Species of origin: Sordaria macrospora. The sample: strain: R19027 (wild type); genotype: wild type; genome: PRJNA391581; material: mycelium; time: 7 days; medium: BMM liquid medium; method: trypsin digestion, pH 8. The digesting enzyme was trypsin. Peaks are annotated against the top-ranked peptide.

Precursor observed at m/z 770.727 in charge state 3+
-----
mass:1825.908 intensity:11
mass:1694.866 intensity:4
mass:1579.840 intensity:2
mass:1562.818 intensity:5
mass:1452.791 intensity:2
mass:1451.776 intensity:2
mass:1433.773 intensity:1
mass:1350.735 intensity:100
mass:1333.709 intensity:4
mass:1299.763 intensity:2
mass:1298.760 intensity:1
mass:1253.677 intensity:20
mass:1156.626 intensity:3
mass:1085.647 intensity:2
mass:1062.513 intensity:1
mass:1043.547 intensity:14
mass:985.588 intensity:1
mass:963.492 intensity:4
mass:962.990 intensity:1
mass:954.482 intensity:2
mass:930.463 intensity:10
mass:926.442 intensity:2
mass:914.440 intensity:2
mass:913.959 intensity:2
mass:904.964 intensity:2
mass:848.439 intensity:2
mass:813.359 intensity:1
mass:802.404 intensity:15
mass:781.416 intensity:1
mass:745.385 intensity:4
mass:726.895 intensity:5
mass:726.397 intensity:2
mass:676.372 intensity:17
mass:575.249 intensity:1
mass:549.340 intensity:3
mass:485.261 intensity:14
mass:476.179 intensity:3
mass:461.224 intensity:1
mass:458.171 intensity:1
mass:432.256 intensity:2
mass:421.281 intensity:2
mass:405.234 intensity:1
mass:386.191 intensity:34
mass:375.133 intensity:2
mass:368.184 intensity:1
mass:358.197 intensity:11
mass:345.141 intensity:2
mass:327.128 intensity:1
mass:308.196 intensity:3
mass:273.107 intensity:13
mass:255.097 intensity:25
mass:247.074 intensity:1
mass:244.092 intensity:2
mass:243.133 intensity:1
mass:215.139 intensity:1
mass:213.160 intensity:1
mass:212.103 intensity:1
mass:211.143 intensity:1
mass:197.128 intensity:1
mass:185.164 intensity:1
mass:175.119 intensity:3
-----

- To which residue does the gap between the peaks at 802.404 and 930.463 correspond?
  The gap amounts to 128.059; the matching residue is glutamine (Q) at residue mass 128.059.

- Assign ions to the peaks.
  1350.735  y12
386.191  b3
255.097  b2-H2O
1253.677  y11
802.404  y7
485.261  b4
1043.547  y9
273.107  b2
358.197  a3
1825.908  y16
930.463  y8
1562.818  y14-NH3
745.385  y6
1333.709  y12-NH3
1694.866  y15
308.196  internal PPI
175.119  y1
1156.626  y10
549.340  internal PPILQ
476.179  internal MDQT
421.281  internal PPIL
244.092  internal DQ
375.133  internal MDQ
345.141  internal DQT
1452.791  y13 13C
726.397  y13++
1579.840  y14
432.256  y3
954.482  y17-NH3++
1451.776  y13
215.139  internal EI-CO
243.133  internal EI
185.164  internal IV-CO
368.184  b3-H2O
962.990  y17++
1433.773  y13-H2O
781.416  y14-H2O++
211.143  internal PI
213.160  internal IV
327.128  internal DQT-H2O
247.074  internal MD

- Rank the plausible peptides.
  [Acetyl]-TEIVMDQTPPILQGPSEKER (prob. 99%)

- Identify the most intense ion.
  Peak at m/z 1350.735, assigned y12: the last 12 residues (PPILQGPSEKER), charge 1+.

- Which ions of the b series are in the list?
  b2, b3 and b4.

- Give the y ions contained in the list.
  y1, y3, y6, y7, y8, y9, y10, y11, y12, y13, y14, y15, y16 and y17.